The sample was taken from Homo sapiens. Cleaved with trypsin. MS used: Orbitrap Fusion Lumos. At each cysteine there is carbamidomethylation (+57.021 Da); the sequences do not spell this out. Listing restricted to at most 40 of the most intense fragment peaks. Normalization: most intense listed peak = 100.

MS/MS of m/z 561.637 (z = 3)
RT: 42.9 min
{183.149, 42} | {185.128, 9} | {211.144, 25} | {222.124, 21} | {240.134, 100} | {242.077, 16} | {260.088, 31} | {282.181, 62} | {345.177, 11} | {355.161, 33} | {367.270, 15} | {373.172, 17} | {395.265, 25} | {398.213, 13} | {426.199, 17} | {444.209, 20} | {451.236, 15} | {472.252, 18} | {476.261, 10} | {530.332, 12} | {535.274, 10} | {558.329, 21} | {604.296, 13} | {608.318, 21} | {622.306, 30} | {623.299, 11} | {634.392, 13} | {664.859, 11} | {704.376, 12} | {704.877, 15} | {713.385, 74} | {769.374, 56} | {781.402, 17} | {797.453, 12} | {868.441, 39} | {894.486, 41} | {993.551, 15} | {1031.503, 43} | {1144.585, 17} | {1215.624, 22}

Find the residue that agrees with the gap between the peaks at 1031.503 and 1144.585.
The distance between the peaks is 113.082, which fits the residue mass of leucine or isoleucine (L/I), 113.084.

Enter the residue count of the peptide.
14 residues long.

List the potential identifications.
* EKPLALYVFSHNHK | confident, 99%

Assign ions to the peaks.
y3 = 398.213, y4 = 535.274, y5 = 622.306, y6 = 769.374, y7 = 868.441, y8 = 1031.503, y9 = 1144.585, y10 = 1215.624, y10^2 = 608.318, y11^2 = 664.859, y12^2 = 713.385, y5-18 = 604.296, y12-18^2 = 704.376, y12-17^2 = 704.877, b2-18 = 240.134, b6-18 = 634.392, b7-18 = 797.453, internal-PL-28 = 183.149, internal-LA = 185.128, internal-PL = 211.144, internal-PLA = 282.181, internal-PLAL = 395.265, internal-PLALY = 558.329

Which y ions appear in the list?
y3, y4, y5, y6, y7, y8, y9, y10, y11 and y12.

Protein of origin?
Aldehyde dehydrogenase family 3 member A2 (ALDH3A2, P51648), residues 356 to 369.

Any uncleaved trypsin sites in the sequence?
Missed cleavages: none.